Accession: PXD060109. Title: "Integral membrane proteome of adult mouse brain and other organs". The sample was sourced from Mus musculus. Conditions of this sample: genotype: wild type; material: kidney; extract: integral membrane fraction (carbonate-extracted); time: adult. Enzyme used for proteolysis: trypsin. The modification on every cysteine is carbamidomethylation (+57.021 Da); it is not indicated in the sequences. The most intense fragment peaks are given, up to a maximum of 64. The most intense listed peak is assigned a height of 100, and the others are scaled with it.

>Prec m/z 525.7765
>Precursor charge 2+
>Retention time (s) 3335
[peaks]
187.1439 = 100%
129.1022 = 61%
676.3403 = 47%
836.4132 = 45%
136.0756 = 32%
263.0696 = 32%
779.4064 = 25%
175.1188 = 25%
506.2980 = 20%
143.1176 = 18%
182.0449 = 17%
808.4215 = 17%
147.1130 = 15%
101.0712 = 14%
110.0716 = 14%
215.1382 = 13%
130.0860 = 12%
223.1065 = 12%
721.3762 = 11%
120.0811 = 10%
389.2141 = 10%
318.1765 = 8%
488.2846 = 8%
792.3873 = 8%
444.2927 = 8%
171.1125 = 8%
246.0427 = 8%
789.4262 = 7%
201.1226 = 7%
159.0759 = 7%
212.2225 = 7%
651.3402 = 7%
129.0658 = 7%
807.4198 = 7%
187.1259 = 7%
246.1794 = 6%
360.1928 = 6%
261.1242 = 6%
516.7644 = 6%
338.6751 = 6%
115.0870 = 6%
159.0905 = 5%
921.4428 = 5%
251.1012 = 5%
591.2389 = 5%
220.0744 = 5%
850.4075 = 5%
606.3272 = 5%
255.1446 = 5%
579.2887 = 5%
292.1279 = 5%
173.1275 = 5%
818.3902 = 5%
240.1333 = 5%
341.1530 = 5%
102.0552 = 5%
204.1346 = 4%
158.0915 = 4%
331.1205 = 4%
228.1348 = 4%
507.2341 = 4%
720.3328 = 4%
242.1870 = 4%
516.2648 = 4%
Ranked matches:
1) TLDTNPYVK - very strong
Monoisotopic mass: 1049.5393 Da; Precursor mass error: -0.8 ppm; Explained intensity: 43%; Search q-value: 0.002; Taxon: Mus musculus
Peak assignments:
mz,ion
147.11,y1
246.18,y2
506.30,y4
721.38,y6
836.41,y7
215.14,b2
129.10,y1-H2O
130.09,y1-NH3
488.28,y4-H2O
818.39,y7-H2O
187.14,a2
516.76,parent-H2O^2
360.19,int(PYV)
136.08,immonium Y